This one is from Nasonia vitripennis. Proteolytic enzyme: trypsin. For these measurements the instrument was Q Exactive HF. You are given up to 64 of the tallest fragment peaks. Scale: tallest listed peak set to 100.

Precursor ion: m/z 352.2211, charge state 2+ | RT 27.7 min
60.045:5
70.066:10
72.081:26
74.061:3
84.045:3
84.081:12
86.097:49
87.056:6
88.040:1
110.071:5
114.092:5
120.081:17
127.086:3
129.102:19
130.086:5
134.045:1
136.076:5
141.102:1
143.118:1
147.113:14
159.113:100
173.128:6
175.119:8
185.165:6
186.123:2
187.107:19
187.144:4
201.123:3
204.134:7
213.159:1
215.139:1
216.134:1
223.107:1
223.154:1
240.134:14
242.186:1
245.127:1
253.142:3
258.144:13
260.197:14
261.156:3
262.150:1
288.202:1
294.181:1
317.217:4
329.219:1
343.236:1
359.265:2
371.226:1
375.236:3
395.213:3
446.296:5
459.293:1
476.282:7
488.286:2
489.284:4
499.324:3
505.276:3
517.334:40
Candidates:
1) SVASVLK | very high
Modified residues: none
Precursor mass error: +0.1 ppm
Intensity explained: 72%
Backbone bonds with an ion: 5 of 6
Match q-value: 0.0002
Marked peaks:
159.113  a2
86.097  Imm-L/I
517.334  y5
72.081  Imm-V
187.107  b2
129.102  y1-H2O
147.113  y1
240.134  b3-H2O
260.197  y2
258.144  b3
84.081  Imm-K-NH3
185.165  int VL-CO
130.086  y1-NH3
60.045  a1
446.296  y4
499.324  y5-H2O
359.265  y3
242.186  y2-H2O
215.139  y4-NH3 2+
371.226  int ASVL
213.159  int VL